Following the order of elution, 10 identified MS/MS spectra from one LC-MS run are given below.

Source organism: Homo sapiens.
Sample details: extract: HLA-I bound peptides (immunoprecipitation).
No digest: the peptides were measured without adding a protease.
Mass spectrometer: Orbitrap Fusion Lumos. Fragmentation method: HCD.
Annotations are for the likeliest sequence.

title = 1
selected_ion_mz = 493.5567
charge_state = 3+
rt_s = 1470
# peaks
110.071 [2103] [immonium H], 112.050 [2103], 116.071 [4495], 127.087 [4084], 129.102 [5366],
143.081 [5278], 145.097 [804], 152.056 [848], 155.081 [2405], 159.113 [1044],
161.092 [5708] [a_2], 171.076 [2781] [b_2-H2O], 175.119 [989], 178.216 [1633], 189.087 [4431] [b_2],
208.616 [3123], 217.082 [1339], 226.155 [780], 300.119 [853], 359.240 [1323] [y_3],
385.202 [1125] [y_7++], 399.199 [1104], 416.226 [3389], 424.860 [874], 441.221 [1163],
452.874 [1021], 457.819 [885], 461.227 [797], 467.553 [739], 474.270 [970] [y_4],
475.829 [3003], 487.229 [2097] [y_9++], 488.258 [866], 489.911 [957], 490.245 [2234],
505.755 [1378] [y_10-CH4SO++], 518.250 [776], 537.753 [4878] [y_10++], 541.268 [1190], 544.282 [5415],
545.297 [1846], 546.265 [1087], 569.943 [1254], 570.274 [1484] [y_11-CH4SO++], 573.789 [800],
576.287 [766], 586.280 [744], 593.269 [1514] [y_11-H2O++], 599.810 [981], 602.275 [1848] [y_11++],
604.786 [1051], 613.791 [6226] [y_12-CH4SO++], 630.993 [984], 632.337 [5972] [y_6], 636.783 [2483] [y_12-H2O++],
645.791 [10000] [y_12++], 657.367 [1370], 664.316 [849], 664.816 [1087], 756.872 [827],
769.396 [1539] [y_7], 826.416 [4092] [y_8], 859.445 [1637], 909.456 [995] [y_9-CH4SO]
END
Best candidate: STSETM[+15.9949]GHSADRLA
Confidence in the match: very strong, 99%
Intensity explained: 46%
From protein: Trifunctional enzyme subunit beta, mitochondrial (HADHB, P55084)
Species: Homo sapiens

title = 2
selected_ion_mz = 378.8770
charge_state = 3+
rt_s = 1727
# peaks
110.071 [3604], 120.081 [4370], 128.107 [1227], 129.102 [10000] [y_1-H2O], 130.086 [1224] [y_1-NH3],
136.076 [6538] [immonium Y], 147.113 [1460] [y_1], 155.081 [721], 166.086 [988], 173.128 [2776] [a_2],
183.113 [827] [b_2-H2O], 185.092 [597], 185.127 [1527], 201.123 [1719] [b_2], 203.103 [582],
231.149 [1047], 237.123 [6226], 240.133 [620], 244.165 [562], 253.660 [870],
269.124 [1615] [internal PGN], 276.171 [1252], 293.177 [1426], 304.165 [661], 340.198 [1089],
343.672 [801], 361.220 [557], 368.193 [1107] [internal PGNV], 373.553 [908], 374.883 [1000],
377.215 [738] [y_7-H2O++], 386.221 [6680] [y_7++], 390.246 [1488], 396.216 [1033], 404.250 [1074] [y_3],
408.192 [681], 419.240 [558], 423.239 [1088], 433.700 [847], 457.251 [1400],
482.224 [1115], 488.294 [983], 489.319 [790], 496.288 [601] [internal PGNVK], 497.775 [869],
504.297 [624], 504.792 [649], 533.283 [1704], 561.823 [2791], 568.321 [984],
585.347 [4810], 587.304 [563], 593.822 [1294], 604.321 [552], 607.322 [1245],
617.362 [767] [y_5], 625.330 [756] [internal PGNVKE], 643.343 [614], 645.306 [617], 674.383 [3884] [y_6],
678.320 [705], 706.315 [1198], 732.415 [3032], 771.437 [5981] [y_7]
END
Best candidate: VTYPGNVKEK
Confidence in the match: very strong, 99%
Intensity explained: 43%
From protein: Inter-alpha-trypsin inhibitor heavy chain H3 (ITIH3, Q06033)
Species: Homo sapiens

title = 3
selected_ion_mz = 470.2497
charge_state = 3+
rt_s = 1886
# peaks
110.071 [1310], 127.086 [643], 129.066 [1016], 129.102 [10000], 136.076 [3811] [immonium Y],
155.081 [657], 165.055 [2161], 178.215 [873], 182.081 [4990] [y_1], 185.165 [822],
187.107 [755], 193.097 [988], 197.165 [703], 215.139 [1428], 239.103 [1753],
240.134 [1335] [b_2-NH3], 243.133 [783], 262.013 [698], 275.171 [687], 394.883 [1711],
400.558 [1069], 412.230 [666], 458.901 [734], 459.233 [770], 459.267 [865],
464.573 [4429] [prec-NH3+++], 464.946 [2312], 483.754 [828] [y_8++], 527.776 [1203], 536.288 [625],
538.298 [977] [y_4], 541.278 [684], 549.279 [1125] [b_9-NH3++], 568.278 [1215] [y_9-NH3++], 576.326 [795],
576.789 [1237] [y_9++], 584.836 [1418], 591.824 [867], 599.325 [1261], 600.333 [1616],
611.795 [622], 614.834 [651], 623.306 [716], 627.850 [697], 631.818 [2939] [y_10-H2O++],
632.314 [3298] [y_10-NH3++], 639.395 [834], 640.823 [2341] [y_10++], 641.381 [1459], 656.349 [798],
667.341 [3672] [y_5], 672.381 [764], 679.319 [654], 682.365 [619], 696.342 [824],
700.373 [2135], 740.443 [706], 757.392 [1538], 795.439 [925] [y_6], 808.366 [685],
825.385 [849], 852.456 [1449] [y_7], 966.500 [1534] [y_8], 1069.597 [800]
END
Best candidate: KQWNGKERSIY
Confidence in the match: very strong, 99%
Intensity explained: 39%
From protein: Apoptosis-inducing factor 1, mitochondrial (AIFM1, O95831)
Species: Homo sapiens

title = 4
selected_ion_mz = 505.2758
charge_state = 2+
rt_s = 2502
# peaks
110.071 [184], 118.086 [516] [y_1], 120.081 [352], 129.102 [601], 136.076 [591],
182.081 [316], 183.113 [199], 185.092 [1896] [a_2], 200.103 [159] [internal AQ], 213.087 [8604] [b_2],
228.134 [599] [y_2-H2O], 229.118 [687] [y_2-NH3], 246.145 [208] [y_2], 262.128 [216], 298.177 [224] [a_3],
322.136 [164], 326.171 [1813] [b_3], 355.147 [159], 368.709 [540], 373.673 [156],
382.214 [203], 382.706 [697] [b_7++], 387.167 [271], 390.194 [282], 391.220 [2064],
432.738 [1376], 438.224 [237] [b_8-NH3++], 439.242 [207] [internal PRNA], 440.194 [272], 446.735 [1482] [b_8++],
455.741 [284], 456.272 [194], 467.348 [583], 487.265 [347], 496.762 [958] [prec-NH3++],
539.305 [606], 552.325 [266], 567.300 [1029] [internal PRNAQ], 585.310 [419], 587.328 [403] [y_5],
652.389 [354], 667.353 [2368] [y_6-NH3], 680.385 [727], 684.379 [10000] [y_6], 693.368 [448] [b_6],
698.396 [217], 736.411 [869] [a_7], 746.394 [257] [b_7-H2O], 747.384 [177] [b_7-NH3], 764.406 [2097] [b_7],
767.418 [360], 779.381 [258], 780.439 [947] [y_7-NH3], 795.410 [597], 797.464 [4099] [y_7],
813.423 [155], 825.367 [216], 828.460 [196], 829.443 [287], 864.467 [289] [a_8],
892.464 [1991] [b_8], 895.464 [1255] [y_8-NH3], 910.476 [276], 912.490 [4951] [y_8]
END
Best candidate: PDLPRNAQV
Confidence in the match: very strong, 99%
Intensity explained: 78%
From protein: Phosphatidylinositol 3-kinase catalytic subunit type 3 (PIK3C3, Q8NEB9)
Species: Homo sapiens

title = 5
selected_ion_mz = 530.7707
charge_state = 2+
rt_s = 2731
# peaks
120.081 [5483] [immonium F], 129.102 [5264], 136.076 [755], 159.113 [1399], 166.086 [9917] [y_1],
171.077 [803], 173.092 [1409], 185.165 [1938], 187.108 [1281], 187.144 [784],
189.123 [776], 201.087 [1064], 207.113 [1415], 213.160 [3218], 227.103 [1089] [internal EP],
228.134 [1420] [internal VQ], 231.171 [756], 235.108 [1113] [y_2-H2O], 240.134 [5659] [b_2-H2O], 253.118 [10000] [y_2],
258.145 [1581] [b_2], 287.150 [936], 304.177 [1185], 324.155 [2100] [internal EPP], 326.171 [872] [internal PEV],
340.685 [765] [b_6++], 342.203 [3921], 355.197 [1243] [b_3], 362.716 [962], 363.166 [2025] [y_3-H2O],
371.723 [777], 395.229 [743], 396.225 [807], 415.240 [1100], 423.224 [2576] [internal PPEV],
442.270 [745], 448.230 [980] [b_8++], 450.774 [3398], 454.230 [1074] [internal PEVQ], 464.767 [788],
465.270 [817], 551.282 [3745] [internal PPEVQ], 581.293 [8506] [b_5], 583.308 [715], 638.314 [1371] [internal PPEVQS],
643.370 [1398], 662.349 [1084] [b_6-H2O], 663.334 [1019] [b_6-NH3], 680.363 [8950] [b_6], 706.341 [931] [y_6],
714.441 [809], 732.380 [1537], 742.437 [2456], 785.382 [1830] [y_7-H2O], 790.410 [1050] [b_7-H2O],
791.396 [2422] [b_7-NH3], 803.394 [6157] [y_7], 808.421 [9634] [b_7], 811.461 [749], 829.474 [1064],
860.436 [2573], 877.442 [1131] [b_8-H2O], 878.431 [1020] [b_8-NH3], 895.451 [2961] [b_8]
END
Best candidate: KEPPEVQSF
Confidence in the match: very strong, 99%
Intensity explained: 67%
From protein: Protein KIBRA (WWC1, Q8IX03)
Species: Homo sapiens

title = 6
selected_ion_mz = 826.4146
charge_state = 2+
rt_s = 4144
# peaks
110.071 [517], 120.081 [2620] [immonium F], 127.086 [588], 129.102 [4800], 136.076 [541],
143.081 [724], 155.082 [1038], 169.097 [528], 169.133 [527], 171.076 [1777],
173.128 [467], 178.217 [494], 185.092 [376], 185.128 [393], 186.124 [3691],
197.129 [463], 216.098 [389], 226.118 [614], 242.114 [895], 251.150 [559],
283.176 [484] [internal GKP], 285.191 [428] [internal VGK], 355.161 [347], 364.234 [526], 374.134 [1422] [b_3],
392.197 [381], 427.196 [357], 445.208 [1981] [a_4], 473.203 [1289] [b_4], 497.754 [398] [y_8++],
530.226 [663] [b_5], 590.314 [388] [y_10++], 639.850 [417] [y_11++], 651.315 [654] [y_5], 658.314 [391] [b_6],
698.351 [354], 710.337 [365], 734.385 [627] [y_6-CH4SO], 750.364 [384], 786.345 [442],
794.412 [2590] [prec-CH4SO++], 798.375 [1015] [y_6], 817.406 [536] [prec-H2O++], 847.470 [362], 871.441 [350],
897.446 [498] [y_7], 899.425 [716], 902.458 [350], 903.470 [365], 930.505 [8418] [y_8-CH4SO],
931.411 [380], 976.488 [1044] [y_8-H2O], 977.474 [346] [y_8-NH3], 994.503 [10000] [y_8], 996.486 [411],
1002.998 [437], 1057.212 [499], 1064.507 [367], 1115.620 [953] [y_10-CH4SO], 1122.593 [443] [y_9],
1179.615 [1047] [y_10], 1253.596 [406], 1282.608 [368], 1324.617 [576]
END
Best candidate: [-17.0265]-QDFVGKPVFTVERM[+15.9949]
Confidence in the match: very strong, 99%
Intensity explained: 58%
From protein: Lon protease homolog, mitochondrial (LONP1, P36776)
Species: Homo sapiens

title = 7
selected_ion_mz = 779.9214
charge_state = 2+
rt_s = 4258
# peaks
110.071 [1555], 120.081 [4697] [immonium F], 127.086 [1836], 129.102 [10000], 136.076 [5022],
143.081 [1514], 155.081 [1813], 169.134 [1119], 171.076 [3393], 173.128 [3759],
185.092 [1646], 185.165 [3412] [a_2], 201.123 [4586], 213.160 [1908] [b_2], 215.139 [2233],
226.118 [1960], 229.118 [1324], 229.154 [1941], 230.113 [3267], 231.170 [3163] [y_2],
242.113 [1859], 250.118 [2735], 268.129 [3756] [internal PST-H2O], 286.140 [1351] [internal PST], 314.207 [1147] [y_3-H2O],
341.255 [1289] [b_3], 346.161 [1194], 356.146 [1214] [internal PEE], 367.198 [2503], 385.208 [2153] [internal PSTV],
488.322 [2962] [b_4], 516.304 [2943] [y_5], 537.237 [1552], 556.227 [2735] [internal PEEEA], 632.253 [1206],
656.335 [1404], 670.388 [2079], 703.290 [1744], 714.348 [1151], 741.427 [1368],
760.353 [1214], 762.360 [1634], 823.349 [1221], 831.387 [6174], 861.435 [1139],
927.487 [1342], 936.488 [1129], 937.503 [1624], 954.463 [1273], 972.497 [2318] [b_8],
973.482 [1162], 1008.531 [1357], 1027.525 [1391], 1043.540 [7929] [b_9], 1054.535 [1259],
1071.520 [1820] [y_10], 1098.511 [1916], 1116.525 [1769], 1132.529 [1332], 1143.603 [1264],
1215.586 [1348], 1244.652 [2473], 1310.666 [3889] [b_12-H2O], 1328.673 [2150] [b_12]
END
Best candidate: VIKFPEEEAPSTVL
Confidence in the match: strong, 90%
Intensity explained: 34%
From protein: Dolichyl-diphosphooligosaccharide--protein glycosyltransferase subunit 2 (RPN2, P04844)
Species: Homo sapiens

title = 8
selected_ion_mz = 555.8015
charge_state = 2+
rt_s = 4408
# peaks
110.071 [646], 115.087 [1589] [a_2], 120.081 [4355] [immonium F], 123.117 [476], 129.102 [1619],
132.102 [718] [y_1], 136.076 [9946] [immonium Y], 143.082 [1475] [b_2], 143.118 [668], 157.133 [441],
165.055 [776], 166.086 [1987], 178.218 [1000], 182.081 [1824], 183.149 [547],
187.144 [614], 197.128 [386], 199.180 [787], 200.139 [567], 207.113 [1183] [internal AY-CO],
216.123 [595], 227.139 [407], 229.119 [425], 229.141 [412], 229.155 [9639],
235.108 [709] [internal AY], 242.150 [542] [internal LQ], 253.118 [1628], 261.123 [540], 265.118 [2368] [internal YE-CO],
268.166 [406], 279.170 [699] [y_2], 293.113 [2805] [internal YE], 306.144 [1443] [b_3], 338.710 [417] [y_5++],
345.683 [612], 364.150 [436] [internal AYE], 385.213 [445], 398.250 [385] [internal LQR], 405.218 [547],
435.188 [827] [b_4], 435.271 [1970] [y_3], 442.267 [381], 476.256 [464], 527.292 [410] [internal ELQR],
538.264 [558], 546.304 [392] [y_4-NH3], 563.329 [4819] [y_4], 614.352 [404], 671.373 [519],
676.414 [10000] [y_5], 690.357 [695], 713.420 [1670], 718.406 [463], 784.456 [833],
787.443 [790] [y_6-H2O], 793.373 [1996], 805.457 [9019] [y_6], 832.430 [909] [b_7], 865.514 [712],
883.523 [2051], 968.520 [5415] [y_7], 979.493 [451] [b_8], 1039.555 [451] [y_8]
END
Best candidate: AAYELQRFL
Confidence in the match: very strong, 99%
Intensity explained: 62%
From protein: Spectrin beta chain, non-erythrocytic 2 (SPTBN2, O15020)
Species: Homo sapiens

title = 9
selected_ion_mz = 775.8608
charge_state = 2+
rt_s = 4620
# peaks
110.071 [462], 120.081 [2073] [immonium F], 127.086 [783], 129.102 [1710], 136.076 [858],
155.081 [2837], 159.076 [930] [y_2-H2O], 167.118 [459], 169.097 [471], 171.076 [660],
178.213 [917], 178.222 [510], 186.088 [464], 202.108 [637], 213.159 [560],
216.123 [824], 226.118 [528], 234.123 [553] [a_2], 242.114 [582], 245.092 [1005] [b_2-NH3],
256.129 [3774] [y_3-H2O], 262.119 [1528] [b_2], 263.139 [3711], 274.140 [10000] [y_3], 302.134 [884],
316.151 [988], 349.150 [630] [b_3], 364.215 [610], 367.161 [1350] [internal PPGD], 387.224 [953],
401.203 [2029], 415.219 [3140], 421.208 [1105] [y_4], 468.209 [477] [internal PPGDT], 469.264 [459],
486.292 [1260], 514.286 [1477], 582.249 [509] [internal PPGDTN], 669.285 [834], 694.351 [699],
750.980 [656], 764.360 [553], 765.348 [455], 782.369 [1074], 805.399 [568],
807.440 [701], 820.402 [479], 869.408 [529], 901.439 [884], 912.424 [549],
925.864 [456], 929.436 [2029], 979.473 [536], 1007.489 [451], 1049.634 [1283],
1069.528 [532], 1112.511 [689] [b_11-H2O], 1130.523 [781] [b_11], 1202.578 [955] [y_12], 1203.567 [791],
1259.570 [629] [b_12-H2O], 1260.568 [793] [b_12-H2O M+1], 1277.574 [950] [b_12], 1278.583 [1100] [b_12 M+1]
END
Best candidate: NFSPPGDTNSLFPGT
Confidence in the match: strong, 90%
Intensity explained: 41%
From protein: Hydroxymethylglutaryl-CoA synthase, mitochondrial (HMGCS2, P54868)
Species: Homo sapiens

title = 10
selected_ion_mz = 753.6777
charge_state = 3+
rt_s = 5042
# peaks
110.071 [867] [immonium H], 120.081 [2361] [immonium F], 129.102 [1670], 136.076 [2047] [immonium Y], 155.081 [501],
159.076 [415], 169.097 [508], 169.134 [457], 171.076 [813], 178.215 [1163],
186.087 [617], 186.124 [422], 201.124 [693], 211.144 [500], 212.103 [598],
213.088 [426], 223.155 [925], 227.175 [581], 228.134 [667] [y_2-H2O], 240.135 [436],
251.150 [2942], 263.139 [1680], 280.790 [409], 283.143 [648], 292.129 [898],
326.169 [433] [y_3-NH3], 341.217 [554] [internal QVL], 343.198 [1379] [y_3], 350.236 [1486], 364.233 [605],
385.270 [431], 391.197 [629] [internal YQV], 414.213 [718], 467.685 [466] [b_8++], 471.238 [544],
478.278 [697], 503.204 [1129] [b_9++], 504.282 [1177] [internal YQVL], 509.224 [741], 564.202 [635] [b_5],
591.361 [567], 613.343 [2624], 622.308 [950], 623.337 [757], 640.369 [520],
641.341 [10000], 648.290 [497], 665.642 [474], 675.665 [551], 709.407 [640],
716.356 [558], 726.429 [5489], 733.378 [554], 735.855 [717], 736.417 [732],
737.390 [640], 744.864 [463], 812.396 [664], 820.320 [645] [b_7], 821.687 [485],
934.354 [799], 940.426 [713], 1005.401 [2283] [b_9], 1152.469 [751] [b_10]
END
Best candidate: [-17.0265]-QHDEAQQNAFYQVLNM[+15.9949]PNL
Confidence in the match: strong, 90%
Intensity explained: 24%
From protein: Immunoglobulin G-binding protein A (spa, P38507)
Species: Staphylococcus aureus